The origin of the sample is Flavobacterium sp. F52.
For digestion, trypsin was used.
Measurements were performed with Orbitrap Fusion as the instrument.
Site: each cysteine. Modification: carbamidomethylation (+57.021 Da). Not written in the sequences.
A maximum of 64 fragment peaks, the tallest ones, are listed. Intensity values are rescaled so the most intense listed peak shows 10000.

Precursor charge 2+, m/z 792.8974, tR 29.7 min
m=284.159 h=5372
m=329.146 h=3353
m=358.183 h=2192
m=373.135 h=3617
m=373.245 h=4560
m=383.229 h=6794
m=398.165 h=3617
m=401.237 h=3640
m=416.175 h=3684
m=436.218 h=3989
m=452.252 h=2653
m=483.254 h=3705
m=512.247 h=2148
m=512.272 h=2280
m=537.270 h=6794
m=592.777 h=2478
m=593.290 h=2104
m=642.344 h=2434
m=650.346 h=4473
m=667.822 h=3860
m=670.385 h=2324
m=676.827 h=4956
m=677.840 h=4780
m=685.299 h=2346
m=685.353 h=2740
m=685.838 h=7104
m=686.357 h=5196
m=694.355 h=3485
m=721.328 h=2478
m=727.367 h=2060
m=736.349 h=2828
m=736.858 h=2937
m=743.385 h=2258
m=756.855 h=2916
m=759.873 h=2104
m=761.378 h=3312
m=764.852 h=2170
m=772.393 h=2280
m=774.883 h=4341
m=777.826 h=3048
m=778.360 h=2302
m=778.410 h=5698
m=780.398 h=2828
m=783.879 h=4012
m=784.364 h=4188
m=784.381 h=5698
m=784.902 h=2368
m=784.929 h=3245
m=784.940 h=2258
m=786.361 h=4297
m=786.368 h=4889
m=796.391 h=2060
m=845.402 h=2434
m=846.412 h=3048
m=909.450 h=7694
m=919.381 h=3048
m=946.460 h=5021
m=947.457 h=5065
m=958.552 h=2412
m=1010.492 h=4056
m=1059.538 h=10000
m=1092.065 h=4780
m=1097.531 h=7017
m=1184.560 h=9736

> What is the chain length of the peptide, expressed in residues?
15 residues in total.

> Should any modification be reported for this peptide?
No modification to report.

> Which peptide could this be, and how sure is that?
ITSVSSTMQITSAMK
Reliability: 0.99
Next best: nothing close

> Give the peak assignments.
284.16 b3-H2O; 373.25 a4; 383.23 b4-H2O; 401.24 b4; 436.22 y4; 537.27 y5; 592.78 y11^2; 650.35 y6; 676.83 y13-H2O^2; 685.84 y13^2; 727.37 y14-H2O^2; 736.35 y14^2; 761.38 y7-NH3; 778.41 y7; 784.38 prec-NH3^2; 909.45 y8; 1010.49 y9; 1097.53 y10; 1184.56 y11

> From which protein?
ATP synthase gamma chain (atpG, A0A2N9P8I0, Flavobacterium columnare), residues 11 to 25; the same sequence is also encoded elsewhere (other genes: 1).

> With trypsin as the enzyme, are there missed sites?
No.

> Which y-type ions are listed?
y4, y5, y6, y7, y8, y9, y10, y11, y13 and y14.